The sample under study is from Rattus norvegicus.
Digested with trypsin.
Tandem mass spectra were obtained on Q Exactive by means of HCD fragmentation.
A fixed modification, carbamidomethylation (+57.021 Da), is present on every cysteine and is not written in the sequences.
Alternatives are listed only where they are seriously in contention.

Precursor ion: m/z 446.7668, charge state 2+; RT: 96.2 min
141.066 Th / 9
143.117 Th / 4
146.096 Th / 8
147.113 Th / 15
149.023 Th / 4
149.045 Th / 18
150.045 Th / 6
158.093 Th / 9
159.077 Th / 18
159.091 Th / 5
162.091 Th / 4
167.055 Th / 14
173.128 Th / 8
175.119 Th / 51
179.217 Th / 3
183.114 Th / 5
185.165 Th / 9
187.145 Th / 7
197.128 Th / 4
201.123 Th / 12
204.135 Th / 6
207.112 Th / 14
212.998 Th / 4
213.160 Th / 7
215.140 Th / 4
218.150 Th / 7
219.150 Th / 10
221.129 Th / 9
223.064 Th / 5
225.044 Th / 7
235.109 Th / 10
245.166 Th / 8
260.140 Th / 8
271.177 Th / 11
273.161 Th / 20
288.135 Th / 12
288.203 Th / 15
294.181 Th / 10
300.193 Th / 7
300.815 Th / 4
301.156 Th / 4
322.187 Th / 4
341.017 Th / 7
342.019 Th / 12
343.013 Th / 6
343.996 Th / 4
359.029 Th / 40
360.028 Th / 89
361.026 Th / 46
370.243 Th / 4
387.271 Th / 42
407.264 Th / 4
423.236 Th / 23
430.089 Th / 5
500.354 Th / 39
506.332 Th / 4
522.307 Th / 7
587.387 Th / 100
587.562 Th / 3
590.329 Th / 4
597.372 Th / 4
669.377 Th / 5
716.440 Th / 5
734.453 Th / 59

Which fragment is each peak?
587.387: y5, 734.453: y6, 175.119: y1, 387.271: y3, 500.354: y4, 159.077: b2, 288.203: y2, 207.112: int(FS-CO), 288.135: b3-H2O, 201.123: int(SL), 271.177: y2-NH3, 235.109: int(FS), 185.165: int(LV-CO), 158.093: y1-NH3, 141.066: b2-H2O, 173.128: int(SL-CO), 300.193: int(SLV), 213.160: int(LV), 183.114: int(SL-H2O), 716.440: y6-H2O, 370.243: y3-NH3

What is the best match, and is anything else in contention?
  GTFSLVIR (confident)

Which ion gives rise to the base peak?
The ion observed at m/z 587.387 is y5. It represents the last 5 residues (SLVIR), charge 1+.

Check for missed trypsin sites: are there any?
No, none.

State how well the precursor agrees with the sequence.
The m/z calculates to 446.7662, so the error is +1.4 ppm.

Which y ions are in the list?
y1, y2, y3, y4, y5 and y6.